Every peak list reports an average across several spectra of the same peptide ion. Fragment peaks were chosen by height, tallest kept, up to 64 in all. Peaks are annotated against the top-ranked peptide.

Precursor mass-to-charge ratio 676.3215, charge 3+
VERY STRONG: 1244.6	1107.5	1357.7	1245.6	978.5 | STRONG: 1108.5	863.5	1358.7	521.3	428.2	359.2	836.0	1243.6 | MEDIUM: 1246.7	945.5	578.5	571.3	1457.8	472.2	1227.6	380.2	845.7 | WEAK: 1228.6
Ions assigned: y4 (521.3); y7 +NVE (863.5); y8 +N(deam) (978.5); y9 +E (1107.5); y10 +H (1244.6); y11 +I (1357.7); b4 (472.2); b5 +V (571.3); y10-NH3 (1227.6); y9 isotope (1108.5); y10-NH3 isotope (1228.6); y10 isotope (1245.6); y11 isotope (1358.7)
Peptide candidates:
#1 IEDNVVIHEN(deam)NVENMTR [90%]
#2 IEDNVVIHENN(deam)VENMTR [10%]
These differ only in where the modification sits.
Modifications: deamidation on N10; Chemical formula: C83H135N25O32S; Matched intensity: 77%; Bonds covered: 8 of 16; Taxon: Escherichia coli; Order taken from the database: I1-N4, N11-E13, N14-R17

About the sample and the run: The sample analysed here came from Escherichia coli. Fragmentation type: HCD. Fragment masses are of low resolution, good to about 0.5 m/z.